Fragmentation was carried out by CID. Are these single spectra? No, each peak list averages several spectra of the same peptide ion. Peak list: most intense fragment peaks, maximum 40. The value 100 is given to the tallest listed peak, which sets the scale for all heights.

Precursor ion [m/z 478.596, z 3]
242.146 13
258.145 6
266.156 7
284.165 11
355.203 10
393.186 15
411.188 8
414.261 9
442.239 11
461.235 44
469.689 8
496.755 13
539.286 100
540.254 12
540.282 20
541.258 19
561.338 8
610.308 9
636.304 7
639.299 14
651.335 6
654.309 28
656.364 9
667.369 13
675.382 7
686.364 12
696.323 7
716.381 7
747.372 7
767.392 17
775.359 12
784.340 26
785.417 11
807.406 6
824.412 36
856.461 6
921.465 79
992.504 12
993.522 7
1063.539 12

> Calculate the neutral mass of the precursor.
That works out to 1432.766 Da: (m/z − 1.00728) × 3.

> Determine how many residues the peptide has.
Residues: 15.

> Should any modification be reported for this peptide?
None to report.

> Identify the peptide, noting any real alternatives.
SLGLAAPGIDPSAHK 0.99

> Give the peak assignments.
539.286,y5
921.465,y9
461.235,y9(2+)
824.412,y8
654.309,y6
540.282,y5 M+1
767.392,y7
393.186,internal-PSAH
496.755,y10(2+)
667.369,b8
242.146,internal-GLA
1063.539,y11
442.239,y4
284.165,y2
355.203,y3
636.304,y6-H2O
266.156,y2-H2O
258.145,b3

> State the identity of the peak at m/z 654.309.
m/z 654.309 is y6: the last 6 residues (DPSAHK), charge 1+.